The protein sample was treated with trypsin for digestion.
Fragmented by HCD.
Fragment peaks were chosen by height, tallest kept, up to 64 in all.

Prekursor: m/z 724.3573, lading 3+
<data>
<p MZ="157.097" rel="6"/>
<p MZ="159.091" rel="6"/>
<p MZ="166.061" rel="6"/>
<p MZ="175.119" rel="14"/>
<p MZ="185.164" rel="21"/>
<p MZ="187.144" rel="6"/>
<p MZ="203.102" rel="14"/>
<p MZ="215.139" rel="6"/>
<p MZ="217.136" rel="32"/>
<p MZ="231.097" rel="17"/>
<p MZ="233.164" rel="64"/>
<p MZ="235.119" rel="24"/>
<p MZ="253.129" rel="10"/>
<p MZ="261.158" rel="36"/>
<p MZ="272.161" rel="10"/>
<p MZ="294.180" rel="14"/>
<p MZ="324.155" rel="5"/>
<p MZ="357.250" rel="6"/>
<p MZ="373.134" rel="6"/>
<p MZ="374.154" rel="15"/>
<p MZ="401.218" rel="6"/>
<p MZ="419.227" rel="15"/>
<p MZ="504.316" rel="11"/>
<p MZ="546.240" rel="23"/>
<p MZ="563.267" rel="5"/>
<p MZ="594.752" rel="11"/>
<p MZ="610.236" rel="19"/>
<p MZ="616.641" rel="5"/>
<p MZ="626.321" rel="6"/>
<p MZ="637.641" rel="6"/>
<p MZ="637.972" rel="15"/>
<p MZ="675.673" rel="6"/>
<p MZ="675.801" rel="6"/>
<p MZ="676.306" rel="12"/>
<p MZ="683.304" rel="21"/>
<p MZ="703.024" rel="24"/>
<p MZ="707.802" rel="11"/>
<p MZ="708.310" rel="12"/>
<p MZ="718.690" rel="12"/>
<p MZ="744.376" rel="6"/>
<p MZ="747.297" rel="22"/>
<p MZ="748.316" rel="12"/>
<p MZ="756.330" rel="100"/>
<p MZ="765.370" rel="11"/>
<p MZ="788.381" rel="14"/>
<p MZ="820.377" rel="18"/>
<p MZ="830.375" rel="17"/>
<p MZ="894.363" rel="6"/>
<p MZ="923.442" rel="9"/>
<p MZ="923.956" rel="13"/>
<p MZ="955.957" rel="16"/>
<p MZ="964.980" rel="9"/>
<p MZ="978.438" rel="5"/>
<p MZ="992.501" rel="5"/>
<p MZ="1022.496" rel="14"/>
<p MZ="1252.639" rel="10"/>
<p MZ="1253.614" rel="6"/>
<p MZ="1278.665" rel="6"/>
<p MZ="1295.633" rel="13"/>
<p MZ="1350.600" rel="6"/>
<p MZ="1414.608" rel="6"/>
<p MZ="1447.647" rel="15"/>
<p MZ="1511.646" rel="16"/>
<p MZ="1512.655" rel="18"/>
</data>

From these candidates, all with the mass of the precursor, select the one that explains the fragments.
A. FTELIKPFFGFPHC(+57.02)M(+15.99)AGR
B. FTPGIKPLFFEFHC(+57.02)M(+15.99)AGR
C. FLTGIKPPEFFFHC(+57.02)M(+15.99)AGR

C fits best.

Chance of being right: 99%
Annotation: 175.119 (y1), 187.144 (int(LT-28)), 215.139 (int(LT)), 233.164 (a2), 261.158 (b2), 272.161 (int(LTG)), 324.155 (int(PPE)), 374.154 (y6(2+)), 401.218 (b4-18), 419.227 (b4), 546.240 (y5-64), 594.752 (y9(2+)), 610.236 (y5), 637.641 (y16(3+)), 675.801 (y11-64(2+)), 683.304 (y6-64), 703.024 (p-64(3+)), 707.802 (y11(2+)), 708.310 (y11(2+) isotope), 718.690 (p-17(3+)), 747.297 (y6), 756.330 (y12(2+)), 788.381 (y13-64(2+)), 820.377 (y13(2+)), 894.363 (y7), 923.956 (y16-64(2+)), 955.957 (y16(2+)), 1350.600 (y11-64), 1414.608 (y11), 1447.647 (y12-64), 1511.646 (y12), 1512.655 (y12 isotope)